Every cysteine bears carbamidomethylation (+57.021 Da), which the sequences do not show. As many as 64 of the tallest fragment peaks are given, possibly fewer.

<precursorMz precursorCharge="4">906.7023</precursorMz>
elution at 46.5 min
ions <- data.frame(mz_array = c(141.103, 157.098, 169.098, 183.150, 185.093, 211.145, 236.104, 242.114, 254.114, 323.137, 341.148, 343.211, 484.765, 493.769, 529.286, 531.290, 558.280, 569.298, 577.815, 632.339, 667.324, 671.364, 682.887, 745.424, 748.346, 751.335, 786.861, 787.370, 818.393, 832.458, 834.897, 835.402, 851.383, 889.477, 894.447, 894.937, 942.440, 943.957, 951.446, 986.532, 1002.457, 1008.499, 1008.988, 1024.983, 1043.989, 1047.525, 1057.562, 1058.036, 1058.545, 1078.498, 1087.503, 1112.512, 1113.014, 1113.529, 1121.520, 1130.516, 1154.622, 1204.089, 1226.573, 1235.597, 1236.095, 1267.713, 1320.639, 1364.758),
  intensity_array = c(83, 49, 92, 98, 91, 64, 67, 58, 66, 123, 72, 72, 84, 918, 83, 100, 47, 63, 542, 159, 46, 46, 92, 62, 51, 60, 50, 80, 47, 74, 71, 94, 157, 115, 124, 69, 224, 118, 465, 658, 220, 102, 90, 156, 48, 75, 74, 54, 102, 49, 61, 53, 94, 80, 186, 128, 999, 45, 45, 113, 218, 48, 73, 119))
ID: TNSEDMKLQAHM(ox)VAEISPSSSPLPAPGSLTSTPAR
Probability correct: 55%
Alternative assignments: TNSEDM(ox)KLQAHMVAEISPSSSPLPAPGSLTSTPAR, probability 35%
The fragments leave the site open.
Protein: SH3 and cysteine-rich domain-containing protein (STAC, Q99469); Protein positions: 64-98; Species: Homo sapiens
Identified fragments (best match): 141.103 PA-CO internal, 157.098 SP-CO internal, 169.098 PA internal, 183.150 PL-CO internal, 185.093 SP internal, 211.145 PL internal, 242.114 PGS internal, 343.211 y3, 484.765 y10-H2O++, 493.769 y10++, 529.286 y11++, 531.290 y5, 569.298 y12-NH3++, 577.815 y12++, 632.339 y6, 682.887 y14++, 745.424 y7, 786.861 b14++, 832.458 y8, 851.383 b15++, 889.477 y9, 942.440 b17-H2O++, 951.446 b17++, 986.532 y10, 1057.562 y11, 1078.498 b20-NH3++, 1121.520 b21-H2O++, 1130.516 b21++, 1154.622 y12, 1226.573 b23-H2O++, 1235.597 b23++, 1236.095 b23++ isotope, 1267.713 y13, 1364.758 y14

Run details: Sample: Homo sapiens. Peptides were produced with trypsin as the protease. Dissociation method: HCD.